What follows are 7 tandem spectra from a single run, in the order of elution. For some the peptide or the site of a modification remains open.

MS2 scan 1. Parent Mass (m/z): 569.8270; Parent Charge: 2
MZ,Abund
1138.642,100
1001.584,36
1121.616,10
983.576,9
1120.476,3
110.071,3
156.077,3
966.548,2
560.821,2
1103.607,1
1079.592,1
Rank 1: RARQKTLEH
P(correct): 0.60
Could also be: none in contention
Explained peaks:
110.071  imm. H
156.077  y1
560.821  p-H2O²⁺
966.548  b8-NH3
983.576  b8
1138.642  p

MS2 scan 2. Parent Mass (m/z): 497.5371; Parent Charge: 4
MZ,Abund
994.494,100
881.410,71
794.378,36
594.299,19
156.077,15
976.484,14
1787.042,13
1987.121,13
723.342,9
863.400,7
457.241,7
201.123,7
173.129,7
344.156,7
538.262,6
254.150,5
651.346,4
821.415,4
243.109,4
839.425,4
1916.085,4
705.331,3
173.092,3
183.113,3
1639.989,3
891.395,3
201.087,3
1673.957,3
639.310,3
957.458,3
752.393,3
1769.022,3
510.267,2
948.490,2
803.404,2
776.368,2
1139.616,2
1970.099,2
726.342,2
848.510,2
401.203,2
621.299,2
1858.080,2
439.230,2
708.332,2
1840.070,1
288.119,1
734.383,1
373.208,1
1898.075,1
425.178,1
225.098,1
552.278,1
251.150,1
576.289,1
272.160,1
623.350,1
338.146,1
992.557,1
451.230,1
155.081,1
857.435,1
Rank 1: none found
Seems to contain ions of: ISAEHLTSH, 2+, precursor 497.75. Ions: y1 156.077, b2 201.123, y2 243.109, b3 272.160, y3 344.156, b4 401.203, y4 457.241, b5 538.262, y5 594.299, b6 651.346, y6 723.342, b7 752.393, y7 794.378, b8 839.425, y8 881.410

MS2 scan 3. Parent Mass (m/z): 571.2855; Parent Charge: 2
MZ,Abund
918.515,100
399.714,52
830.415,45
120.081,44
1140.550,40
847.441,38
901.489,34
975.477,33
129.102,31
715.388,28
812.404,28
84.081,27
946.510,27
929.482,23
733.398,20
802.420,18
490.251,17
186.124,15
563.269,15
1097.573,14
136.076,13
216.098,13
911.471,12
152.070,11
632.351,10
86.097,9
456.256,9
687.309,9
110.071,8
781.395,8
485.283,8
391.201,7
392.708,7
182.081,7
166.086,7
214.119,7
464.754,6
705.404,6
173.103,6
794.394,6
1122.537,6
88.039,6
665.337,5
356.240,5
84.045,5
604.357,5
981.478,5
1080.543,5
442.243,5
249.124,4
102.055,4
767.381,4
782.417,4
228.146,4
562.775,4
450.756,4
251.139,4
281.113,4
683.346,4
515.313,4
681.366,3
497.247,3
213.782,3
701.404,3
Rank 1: no peptide assigned

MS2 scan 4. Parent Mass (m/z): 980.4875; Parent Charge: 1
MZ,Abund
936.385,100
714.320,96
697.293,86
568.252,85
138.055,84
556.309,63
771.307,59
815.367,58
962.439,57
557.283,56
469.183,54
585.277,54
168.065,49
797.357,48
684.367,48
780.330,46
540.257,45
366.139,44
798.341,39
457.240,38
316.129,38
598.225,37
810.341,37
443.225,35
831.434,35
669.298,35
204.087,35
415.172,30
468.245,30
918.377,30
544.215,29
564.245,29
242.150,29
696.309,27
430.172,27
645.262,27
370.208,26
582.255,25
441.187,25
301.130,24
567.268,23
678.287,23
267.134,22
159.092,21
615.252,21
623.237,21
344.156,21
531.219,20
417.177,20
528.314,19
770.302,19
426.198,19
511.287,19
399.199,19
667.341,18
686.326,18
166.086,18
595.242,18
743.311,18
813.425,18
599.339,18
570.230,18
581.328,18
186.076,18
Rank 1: VSGAQIQFM
P(correct): 0.90
Could also be: none in contention
Modifications: none | Elemental formula: C43H69N11O13S | Monoisotopic mass: 979.4797 Da | Backbone bonds with an ion: 4 of 8 | Protein match: Phosphatidylinositol-binding clathrin assembly protein (PICALM, Q13492) | Residues: 644-652 | Protein's organism: Homo sapiens
Explained peaks:
426.198  b5-NH3
443.225  b5
528.314  a6
556.309  b6
667.341  b7-NH3
684.367  b7
813.425  b8-H2O
831.434  b8

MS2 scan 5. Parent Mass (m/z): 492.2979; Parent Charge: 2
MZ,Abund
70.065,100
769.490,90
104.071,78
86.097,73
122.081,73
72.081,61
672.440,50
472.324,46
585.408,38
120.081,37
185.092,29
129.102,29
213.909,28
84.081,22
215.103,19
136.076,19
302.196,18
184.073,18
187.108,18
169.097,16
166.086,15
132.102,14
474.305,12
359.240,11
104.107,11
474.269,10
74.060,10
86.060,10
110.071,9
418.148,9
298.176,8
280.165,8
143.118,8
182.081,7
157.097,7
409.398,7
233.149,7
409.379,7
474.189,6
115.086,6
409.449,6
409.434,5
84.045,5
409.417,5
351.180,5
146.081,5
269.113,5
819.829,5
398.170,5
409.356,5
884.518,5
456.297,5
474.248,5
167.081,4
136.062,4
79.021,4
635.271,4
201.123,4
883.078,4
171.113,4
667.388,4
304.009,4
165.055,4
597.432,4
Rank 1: VDPSILARL
P(correct): 0.99
Could also be: none in contention
Modifications: none | Elemental formula: C44H78N12O13 | Monoisotopic mass: 982.5811 Da | Backbone bonds with an ion: 7 of 8 | Protein match: Nipped-B-like protein (NIPBL, Q6KC79) | Residues: 1802-1810 | Protein's organism: Homo sapiens
Explained peaks:
70.065  imm. P
72.081  imm. V
86.097  imm. L/I
132.102  y1
157.097  internal PS-CO
167.081  internal PS-H2O
185.092  internal PS
187.108  a2
201.123  internal SI
215.103  b2
280.165  internal PSI-H2O
298.176  internal PSI
359.240  y3
472.324  y4
585.408  y5
672.440  y6
769.490  y7
884.518  y8

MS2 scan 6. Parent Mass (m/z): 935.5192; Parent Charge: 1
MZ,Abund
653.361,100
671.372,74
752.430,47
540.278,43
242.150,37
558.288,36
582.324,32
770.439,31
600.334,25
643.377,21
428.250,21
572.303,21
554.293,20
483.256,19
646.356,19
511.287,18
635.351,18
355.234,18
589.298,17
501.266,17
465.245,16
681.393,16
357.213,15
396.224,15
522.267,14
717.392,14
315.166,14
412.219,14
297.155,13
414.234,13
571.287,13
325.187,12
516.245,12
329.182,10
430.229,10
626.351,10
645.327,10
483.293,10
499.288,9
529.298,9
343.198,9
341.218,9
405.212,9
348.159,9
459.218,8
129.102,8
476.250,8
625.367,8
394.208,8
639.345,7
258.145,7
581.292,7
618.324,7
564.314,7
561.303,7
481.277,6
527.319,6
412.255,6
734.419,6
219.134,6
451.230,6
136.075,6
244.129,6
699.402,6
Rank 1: KVDASVAVF
P(correct): 0.60
Could also be: VAATASGIVF [0.30]
More than one peptide fits the precursor and some of the fragments.
Explained peaks for the leading candidate:
258.145  internal ASV
329.182  internal ASVA
343.198  b3
357.213  internal SVAV
396.224  b4-H2O
414.234  b4
483.256  b5-H2O
501.266  b5
582.324  b6-H2O
600.334  b6
643.377  a7
653.361  b7-H2O
671.372  b7
752.430  b8-H2O
770.439  b8

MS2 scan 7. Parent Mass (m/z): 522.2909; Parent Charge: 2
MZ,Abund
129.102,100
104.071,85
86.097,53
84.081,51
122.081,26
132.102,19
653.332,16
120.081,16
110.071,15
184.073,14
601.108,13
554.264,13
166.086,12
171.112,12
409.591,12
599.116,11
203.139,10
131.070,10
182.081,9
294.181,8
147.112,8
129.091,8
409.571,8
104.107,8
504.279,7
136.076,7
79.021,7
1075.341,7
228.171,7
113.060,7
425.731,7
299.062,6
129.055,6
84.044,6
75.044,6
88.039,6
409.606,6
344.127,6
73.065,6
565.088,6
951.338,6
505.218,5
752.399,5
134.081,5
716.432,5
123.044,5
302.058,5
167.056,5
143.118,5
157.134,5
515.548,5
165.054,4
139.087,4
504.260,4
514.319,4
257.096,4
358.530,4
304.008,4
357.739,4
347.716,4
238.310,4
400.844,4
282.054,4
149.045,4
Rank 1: unknown

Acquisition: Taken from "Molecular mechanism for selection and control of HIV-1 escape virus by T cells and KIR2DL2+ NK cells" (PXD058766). The study's record names Homo sapiens and Human immunodeficiency virus 1. Sample conditions: strain: CD4.221-C*12:02; material: B lymphoblastoid cells; treatment: HIV-1 NL4-3 PolV472A infection; genotype: virus Pol V472A mutant; time: 3 days post infection; extract: HLA class I peptides (W6/32 immunoprecipitation); fraction: odd fraction pool. The peptides under study were measured in the absence of a protease digestion step. MS/MS acquired on Q Exactive HF.